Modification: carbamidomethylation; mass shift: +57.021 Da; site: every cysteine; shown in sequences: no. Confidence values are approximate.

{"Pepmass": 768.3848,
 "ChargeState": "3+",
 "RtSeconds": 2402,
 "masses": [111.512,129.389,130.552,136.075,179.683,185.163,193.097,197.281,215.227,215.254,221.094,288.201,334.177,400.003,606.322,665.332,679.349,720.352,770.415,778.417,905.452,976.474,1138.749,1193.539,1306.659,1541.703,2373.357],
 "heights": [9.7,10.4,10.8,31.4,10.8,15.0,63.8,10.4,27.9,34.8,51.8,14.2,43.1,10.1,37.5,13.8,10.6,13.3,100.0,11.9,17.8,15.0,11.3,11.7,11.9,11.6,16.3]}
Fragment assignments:
imm. Y 136.075
a2 193.097
b2 221.094
b3 334.177
y5 606.322
y8 905.452
y9 976.474
Possible sequences:
1. GYIVTNNHVISEAANNPSQFK	90%
Molecular formula: C101H155N29O33
Monoisotopic mass: 2302.1342 Da
Precursor error: -0.7 ppm
Share of listed intensity explained: 42%
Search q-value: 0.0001
Protein's organism: Mycobacterium tuberculosis
Neutral mass: 2302.133 Da
Order not fixed by the main ion series: G1-Y2, V4-E12, A14-N16, P17-K21

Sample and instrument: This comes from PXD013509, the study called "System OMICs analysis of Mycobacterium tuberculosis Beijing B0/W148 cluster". organism=Mycobacterium tuberculosis. Sample conditions: material: cells; medium: Middlebrook 7H9 with OADC; extract: whole-cell lysate, in-gel trypsin digest. Protein cleavage by trypsin. Spectra from Q Exactive.